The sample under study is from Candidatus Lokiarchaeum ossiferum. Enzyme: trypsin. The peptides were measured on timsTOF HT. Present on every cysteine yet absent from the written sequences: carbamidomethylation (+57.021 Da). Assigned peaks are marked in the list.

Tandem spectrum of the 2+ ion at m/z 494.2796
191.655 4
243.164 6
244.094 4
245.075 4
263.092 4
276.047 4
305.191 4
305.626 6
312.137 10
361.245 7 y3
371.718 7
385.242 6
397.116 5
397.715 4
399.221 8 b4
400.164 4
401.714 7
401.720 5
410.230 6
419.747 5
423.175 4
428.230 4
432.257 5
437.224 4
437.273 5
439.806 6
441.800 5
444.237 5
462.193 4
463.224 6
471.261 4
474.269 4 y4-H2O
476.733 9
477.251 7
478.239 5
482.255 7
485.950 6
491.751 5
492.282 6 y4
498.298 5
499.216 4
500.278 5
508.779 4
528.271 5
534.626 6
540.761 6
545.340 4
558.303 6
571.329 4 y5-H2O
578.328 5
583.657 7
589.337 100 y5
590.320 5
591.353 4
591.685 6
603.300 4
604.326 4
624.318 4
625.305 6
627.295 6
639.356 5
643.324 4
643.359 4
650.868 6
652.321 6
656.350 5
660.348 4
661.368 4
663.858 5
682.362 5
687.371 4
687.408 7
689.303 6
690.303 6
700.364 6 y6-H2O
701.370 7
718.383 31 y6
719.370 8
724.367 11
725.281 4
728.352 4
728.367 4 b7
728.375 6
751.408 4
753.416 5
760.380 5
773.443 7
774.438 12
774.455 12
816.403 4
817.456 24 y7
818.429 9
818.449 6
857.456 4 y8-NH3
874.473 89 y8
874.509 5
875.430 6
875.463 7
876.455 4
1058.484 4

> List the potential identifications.
1) LGVEPMTIK, probability 0.99

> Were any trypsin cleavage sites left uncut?
Missed sites: 0.